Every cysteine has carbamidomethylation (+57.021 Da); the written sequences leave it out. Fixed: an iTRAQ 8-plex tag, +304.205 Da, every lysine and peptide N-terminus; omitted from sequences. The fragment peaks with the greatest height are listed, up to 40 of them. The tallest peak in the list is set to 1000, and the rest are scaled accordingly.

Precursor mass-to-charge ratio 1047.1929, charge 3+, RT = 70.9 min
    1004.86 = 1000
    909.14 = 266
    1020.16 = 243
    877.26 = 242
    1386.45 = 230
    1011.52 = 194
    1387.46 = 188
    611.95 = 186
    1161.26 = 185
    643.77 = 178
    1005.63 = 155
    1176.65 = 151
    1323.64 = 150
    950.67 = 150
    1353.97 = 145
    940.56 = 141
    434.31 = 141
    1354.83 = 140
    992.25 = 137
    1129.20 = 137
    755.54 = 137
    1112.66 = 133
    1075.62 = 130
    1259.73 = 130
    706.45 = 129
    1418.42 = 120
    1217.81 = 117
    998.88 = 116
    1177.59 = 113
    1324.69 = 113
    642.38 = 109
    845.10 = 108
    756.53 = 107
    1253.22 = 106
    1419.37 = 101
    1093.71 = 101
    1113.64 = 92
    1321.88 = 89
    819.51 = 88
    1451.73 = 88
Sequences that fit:
1. EGM[Oxidation]TKDECLQFTANALALAM[Oxidation]ER (99%)
PTMs: oxidation on M3 and oxidation on M20
Molecular formula: C118[13C]14H219N35[15N]2O44S3
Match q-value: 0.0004
Neutral mass: 3138.557 Da
Annotated peaks:
434.31  b1
706.45  y6
819.51  y7
845.10  b9++
909.14  b10++
1075.62  y10
1161.26  b15++
1176.65  y11
1177.59  y11 isotope
1217.81  b16++
1253.22  b17++
1323.64  y12
1324.69  y12 isotope
1353.97  y21++
1451.73  y13

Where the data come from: Sample from Rattus rattus. Sample conditions: material: INS-1E insulinoma cells; strain: INS-1E. Proteins were subjected to digestion with trypsin. MS/MS on LTQ Orbitrap Velos, fragmentation by CID. Fragment tolerance: 0.5 m/z.